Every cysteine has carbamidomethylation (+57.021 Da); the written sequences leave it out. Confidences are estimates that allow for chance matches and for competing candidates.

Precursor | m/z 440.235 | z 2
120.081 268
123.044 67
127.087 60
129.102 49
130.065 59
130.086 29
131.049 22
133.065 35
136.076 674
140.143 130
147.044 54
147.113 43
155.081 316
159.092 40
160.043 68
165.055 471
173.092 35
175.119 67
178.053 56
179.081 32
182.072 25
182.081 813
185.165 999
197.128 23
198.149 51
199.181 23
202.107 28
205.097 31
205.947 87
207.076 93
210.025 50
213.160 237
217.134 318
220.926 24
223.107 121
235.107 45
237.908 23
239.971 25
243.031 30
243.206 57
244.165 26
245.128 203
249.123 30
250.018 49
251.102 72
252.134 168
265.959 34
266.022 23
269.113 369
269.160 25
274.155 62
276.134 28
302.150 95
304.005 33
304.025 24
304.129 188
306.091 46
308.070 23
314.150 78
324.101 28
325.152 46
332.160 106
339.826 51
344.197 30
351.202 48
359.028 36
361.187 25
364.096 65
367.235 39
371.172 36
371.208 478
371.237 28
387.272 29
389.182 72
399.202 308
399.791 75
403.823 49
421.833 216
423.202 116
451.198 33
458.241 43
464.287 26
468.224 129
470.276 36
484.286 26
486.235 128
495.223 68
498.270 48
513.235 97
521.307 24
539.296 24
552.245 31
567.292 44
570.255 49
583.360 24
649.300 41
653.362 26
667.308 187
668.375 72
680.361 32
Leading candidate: VLPGPFSY
Estimated confidence: 99%
Competing matches: none in contention
Modified residues: none; Matched intensity: 48%; Cleavages seen: 6 of 7; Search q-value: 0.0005; From protein: NACHT, LRR and PYD domains-containing protein 2 (NLRP2, Q9NX02); Location: 200-207; Neutral mass: 878.455 Da; Peptide ends: one end was not made by the enzyme; Order taken from the database: V1-L2
Explained peaks:
120.08 F immonium
136.08 Y immonium
182.08 y1
185.17 a2
213.16 b2
251.10 y2-H2O
252.13 PGP internal
269.11 y2
302.15 GPF internal
314.15 PFS-H2O internal
332.16 PFS internal
367.24 b4
389.18 GPFS internal
399.20 PGPF internal
464.29 b5
486.24 PGPFS internal
495.22 y4-H2O
513.24 y4
552.25 y5-H2O
570.26 y5
649.30 y6-H2O
667.31 y6

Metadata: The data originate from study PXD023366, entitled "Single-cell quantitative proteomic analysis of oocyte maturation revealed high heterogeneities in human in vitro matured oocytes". Sample species: Homo sapiens. Sample details: material: oocyte (single cell); time: germinal vesicle stage; treatment: none (immature). Protease used: trypsin. Mass spectrometer: Q Exactive HF. Fragmentation method: HCD.